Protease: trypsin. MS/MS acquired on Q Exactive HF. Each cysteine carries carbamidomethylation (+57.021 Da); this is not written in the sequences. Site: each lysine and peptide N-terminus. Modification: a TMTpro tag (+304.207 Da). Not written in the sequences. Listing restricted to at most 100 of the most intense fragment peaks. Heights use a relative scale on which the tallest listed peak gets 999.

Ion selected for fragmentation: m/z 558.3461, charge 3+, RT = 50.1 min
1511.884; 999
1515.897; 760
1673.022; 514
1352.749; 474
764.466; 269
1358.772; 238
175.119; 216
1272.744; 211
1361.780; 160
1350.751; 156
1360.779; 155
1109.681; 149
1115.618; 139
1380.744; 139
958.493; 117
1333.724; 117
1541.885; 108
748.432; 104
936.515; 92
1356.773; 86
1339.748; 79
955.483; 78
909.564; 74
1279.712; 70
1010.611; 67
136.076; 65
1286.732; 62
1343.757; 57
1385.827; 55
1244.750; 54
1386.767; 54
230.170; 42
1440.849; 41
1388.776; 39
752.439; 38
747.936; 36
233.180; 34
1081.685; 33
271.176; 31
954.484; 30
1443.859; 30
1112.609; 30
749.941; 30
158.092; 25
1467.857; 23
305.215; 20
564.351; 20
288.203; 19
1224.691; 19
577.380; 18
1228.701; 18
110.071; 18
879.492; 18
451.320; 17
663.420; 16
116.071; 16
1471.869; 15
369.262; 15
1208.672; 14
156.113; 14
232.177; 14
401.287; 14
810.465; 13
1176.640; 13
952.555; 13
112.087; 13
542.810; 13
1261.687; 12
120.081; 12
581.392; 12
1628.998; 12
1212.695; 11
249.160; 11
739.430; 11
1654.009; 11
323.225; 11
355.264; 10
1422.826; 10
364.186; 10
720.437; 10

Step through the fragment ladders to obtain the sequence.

Charge 3+ and m/z 558.3461 put the neutral mass of the precursor at 1672.016 Da.

The y-ion series, read from the C-terminus, with a start of 19.018 (water plus a proton):
y1 175.119: +156.101 = R
y2 288.203: +113.084 = L/I
y3 401.287: +113.084 = L/I
y4 564.351: +163.064 = Y
y5 663.420: +99.069 = V
y6 764.466: +101.046 = T
y7 879.492: +115.026 = D
y8 936.515: +57.023 = G
From the last y ion to the intact peptide (MH+): 736.51 = K(+304.21) with the terminal +304.21

b series, N-terminal residue first, counted from a proton (1.007):
b 909.564: +908.557 = an open gap
b 1010.611: +101.047 = T
b 1109.681: +99.070 = V
b 1272.744: +163.063 = Y
b 1385.827: +113.083 = L/I
End of the b ladder to MH+ - H2O: 269.19 = a gap that fits L/I + R (order open)

So the match is KGDTVYILR, and its mass works out to 1672.017 Da. The masses do not tell L from I, so that choice is not read from the ladders.

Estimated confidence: 99%
Labelled peaks:
mz,ion
112.087,immonium R-NH3
136.076,immonium Y
158.092,y(1)-NH3
175.119,y(1)
271.176,y(2)-NH3
288.203,y(2)
305.215,tag ion
369.262,b(1)(2+)
401.287,y(3)
564.351,y(4)
663.420,y(5)
764.466,y(6)
879.492,y(7)
909.564,b(3)
936.515,y(8)
1010.611,b(4)
1081.685,a(5)
1109.681,b(5)
1244.750,a(6)
1272.744,b(6)
1385.827,b(7)
1673.022,precursor